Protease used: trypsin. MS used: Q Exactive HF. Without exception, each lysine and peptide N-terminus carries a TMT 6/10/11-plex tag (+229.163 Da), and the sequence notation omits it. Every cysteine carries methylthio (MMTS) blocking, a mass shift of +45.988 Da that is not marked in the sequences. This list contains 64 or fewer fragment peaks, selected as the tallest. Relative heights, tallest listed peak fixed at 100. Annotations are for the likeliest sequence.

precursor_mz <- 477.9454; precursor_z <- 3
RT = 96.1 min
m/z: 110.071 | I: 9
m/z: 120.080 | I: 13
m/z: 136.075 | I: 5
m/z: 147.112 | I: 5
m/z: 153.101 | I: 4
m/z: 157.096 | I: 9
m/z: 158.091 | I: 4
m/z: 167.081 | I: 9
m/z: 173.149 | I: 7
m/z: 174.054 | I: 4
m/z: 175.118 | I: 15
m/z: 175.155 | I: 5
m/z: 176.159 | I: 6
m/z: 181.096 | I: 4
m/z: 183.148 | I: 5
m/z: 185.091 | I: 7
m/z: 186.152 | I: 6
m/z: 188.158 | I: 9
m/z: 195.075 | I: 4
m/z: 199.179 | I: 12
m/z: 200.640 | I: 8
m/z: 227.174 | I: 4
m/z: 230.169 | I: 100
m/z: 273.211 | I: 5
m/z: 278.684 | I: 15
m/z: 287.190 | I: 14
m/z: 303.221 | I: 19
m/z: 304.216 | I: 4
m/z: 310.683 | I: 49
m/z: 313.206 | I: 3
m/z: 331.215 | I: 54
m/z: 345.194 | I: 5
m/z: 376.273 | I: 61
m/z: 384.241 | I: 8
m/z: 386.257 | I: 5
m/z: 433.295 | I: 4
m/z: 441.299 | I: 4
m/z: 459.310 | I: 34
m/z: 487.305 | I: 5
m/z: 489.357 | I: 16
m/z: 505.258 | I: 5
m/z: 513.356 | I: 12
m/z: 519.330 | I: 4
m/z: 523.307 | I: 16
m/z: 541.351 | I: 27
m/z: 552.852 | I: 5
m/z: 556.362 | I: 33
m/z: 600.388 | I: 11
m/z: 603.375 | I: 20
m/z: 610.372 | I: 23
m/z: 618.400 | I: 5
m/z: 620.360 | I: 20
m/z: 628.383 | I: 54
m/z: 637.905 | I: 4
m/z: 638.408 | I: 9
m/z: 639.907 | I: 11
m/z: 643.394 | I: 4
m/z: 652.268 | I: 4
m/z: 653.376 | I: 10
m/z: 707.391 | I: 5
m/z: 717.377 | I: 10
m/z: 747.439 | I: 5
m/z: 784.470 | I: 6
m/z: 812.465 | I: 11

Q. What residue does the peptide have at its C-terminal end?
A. K = lysine.

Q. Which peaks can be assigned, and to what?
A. 376.27 (y1); 523.31 (y2); 620.36 (y3); 310.68 (y3^2); 707.39 (y4); 331.22 (b1); 541.35 (b3); 628.38 (b4); 812.47 (b6); 459.31 (y2-64); 556.36 (y3-64); 278.68 (y3-64^2); 643.39 (y4-64); 345.19 (y4-18^2); 610.37 (b4-18); 303.22 (a1); 513.36 (a3); 600.39 (a4); 784.47 (a6); 157.10 (int. SP-28); 167.08 (int. SP-18); 185.09 (int. SP); 230.17 (intact tag)

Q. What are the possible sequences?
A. TPLSPSPM(ox)K
Confidence in the match: secure

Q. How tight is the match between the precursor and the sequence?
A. The calculated value is m/z 477.9476, and the resulting error is -4.5 ppm.